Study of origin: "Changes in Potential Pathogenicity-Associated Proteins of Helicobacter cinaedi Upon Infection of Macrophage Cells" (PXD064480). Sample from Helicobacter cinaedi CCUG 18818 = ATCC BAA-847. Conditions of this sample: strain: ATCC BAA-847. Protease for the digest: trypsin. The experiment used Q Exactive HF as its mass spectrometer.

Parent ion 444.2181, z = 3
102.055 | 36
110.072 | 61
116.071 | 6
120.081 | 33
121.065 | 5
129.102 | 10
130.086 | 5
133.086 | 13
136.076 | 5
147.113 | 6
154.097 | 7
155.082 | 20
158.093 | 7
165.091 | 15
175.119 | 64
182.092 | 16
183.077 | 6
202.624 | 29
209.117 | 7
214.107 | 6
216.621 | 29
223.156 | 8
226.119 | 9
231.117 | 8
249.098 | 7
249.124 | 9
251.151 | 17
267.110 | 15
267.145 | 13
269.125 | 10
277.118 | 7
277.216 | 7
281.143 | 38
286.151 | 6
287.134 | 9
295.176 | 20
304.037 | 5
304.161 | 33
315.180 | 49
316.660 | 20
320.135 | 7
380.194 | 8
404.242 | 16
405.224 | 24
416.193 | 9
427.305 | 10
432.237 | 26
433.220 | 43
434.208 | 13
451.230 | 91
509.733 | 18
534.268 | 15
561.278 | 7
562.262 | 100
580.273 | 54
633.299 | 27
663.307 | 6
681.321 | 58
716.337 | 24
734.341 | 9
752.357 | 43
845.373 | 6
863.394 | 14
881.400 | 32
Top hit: QALHEATEFER (very high)
Modified residues: none
Formula: C57H87N17O20
Mass error: +0.9 ppm
Matched intensity: 75%
Precursor neutral mass: 1329.632 Da
Assignments:
ion	m/z
y(1)	175.119
y(2)	304.161
y(3)	451.230
y(3)++	226.119
y(4)	580.273
y(5)	681.321
y(6)	752.357
y(7)	881.400
y(8)++	509.733
y(1)-NH3	158.093
y(2)-H2O	286.151
y(2)-NH3	287.134
y(3)-NH3	434.208
y(5)-H2O	663.307
b(2)-H2O	182.092
b(2)-NH3	183.077
b(3)-H2O	295.176
b(4)-H2O	432.237
b(4)-NH3	433.220
b(4)-H2O++	216.621
b(5)-H2O	561.278
b(5)-NH3	562.262
b(5)-H2O++	281.143
b(6)-NH3	633.299
b(6)-H2O++	316.660
b(7)-NH3	734.341
b(8)-NH3	863.394
int. LH-CO	223.156
int. HE-H2O	249.098
int. EF-CO	249.124
int. LH	251.151
int. HE	267.110
int. EF	277.118
int. LHE	380.194
imm. E	102.055
imm. H	110.072
imm. F	120.081